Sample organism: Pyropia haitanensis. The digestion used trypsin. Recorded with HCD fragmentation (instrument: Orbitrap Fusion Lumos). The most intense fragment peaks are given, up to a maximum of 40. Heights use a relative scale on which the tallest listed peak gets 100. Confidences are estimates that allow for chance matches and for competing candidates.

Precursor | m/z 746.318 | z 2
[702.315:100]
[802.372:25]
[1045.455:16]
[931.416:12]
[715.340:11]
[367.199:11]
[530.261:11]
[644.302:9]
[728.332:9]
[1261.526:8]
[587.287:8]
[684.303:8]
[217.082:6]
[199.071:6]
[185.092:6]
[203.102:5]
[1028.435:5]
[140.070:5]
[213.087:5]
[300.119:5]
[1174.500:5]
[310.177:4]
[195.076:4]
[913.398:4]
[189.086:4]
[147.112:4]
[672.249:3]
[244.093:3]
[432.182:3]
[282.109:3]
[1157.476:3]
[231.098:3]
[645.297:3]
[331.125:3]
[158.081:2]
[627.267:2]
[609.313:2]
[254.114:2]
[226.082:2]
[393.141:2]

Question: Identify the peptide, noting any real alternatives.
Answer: ETSENESANYGYK
Reliability: 99%

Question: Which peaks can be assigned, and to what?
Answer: y1 at 147.112 | y2 at 310.177 | y3 at 367.199 | y4 at 530.261 | y5 at 644.302 | y6 at 715.340 | y7 at 802.372 | y8 at 931.416 | y9 at 1045.455 | y10 at 1174.500 | y11 at 1261.526 | b2 at 231.098 | y8-H2O at 913.398 | y9-NH3 at 1028.435 | y10-NH3 at 1157.476 | b2-H2O at 213.087 | b3-H2O at 300.119 | b6-H2O at 672.249 | a2 at 203.102 | int TS at 189.086 | int SE-H2O at 199.071 | int SE at 217.082 | int EN-H2O at 226.082 | int EN at 244.093 | int SEN at 331.125

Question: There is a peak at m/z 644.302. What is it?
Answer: m/z: 644.302 | Ion: y5 | Description: the last 5 residues (NYGYK), charge 1+

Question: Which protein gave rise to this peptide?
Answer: Photosystem II protein D1 (psbA, Q1XDS5, Pyropia yezoensis), residues 226 to 238 (not unique: other genes encoding it, 1).

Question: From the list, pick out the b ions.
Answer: b2.